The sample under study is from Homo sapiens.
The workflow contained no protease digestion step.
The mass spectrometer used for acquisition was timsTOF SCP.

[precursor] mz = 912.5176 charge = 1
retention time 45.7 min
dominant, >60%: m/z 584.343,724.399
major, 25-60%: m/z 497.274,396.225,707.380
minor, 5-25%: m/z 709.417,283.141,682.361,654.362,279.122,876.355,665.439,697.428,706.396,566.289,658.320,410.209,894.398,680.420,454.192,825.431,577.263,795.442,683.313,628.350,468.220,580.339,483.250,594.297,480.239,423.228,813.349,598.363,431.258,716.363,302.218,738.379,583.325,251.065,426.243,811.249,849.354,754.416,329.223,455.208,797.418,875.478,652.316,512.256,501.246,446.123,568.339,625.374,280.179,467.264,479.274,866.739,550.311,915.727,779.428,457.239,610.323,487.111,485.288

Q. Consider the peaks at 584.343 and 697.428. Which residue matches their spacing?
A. Gap: 113.085 | Match: leucine or isoleucine (L/I) | Residue mass: 113.084

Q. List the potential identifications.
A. SQLPANIAV
How sure: confident, 99%

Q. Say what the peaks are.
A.
* 584.343 = y_6
* 724.399 = b_7
* 497.274 = b_5
* 396.225 = int. LPAN
* 707.380 = b_7-NH3
* 283.141 = int. PAN
* 697.428 = y_7
* 706.396 = b_7-H2O
* 795.442 = b_8
* 594.297 = b_6-NH3
* 426.243 = b_4
* 467.264 = int. PANIA

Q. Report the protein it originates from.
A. DNA excision repair protein ERCC-6-like 2 (ERCC6L2, Q5T890), residues 1152 to 1160.

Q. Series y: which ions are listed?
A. y6 and y7.

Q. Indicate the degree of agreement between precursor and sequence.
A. Theory gives m/z 912.5149; the error is then +3.0 ppm.